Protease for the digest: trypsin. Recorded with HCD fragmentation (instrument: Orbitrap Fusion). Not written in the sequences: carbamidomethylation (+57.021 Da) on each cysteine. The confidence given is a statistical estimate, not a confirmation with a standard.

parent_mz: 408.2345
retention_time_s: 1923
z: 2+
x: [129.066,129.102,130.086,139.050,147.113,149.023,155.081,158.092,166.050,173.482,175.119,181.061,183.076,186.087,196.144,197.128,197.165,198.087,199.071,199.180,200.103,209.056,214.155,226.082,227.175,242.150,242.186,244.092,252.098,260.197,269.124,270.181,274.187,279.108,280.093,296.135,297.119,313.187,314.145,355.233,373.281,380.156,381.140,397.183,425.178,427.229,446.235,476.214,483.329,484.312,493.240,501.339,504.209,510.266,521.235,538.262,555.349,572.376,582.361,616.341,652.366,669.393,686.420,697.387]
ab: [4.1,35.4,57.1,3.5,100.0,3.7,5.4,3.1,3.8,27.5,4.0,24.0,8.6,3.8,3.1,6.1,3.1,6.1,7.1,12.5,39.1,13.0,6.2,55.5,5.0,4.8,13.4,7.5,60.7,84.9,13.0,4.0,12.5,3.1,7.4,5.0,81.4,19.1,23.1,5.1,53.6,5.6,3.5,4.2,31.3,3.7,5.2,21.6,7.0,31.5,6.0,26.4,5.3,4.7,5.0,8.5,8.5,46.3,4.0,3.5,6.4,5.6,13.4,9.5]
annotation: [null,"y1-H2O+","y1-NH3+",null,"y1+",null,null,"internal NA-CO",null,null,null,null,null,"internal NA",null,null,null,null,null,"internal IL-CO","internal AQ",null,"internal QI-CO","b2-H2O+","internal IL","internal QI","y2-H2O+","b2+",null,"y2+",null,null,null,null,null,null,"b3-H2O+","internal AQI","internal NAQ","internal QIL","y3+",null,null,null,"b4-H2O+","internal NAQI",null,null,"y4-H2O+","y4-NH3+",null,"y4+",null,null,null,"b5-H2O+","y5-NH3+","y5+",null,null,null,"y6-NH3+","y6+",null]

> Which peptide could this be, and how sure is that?
1) ENAQILK 0.99

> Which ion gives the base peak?
m/z: 147.113 | Ion: y1+ | Description: the last residue (K), charge 1+